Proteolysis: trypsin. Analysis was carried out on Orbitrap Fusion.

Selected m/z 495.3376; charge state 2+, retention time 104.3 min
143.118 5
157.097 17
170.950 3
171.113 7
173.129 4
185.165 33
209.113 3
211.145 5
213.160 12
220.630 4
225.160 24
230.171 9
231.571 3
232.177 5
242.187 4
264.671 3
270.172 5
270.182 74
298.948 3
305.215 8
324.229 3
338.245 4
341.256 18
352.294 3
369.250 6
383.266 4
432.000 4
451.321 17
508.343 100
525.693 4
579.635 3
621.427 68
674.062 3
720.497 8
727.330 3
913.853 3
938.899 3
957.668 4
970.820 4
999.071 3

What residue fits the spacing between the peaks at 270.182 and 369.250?
gap=99.068; residue=valine (V); residue mass=99.068

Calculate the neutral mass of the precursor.
M = (m/z − 1.00728) × 2 = 988.661 Da.

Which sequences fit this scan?
VGLVIGK[TMTpro], 0.95

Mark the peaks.
y1 at 451.321 | y2 at 508.343 | y3 at 621.427 | y4 at 720.497 | b2 at 157.097 | b3 at 270.182 | b4 at 369.250 | a3 at 242.187 | a4 at 341.256 | int. GL-CO at 143.118 | int. GL at 171.113 | int. LV-CO at 185.165 | int. LV at 213.160 | int. GLVI at 383.266 | tag ion at 305.215

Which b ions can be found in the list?
b2, b3 and b4.

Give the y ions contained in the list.
y1, y2, y3 and y4.